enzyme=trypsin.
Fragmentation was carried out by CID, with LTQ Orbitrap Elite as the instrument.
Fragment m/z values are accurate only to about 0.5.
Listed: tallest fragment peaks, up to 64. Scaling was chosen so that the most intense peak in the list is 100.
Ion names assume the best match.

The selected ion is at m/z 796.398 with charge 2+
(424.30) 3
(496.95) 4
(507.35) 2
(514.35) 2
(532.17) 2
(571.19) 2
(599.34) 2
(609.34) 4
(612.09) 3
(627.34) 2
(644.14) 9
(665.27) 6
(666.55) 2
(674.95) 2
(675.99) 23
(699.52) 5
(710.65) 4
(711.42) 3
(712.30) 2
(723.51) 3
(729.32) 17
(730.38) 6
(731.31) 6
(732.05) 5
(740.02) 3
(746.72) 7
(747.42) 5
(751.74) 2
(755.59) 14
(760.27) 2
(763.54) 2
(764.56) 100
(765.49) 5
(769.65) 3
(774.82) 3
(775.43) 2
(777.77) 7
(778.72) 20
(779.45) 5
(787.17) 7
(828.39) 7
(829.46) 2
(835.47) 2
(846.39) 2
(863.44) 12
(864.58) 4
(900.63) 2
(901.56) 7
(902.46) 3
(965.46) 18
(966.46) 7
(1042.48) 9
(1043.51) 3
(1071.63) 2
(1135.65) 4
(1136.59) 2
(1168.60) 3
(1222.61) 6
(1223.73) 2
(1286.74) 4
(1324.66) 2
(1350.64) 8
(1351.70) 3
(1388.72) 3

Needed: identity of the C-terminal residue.
K = lysine.

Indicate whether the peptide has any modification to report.
Yes, it has oxidation on M12.

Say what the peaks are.
424.30 = y4 | 571.19 = y5 | 729.32 = y7 | 828.39 = y8 | 965.46 = y9 | 1135.65 = y11 | 1222.61 = y12 | 1350.64 = y14 | 675.99 = y14^2 | 514.35 = b6 | 627.34 = b7 | 764.56 = b8 | 863.44 = b9 | 1168.60 = b12 | 1388.72 = b14 | 609.34 = b7-18 | 747.42 = b8-17 | 846.39 = b9-17 | 599.34 = a7 | 835.47 = a9 | 730.38 = y7 iso1 | 765.49 = b8 iso1 | 829.46 = y8 iso1 | 864.58 = b9 iso1 | 966.46 = y9 iso1 | 1136.59 = y11 iso1 | 1223.73 = y12 iso1 | 1351.70 = y14 iso1

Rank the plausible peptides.
LQGASGIHVGTM(ox)GYGK, confident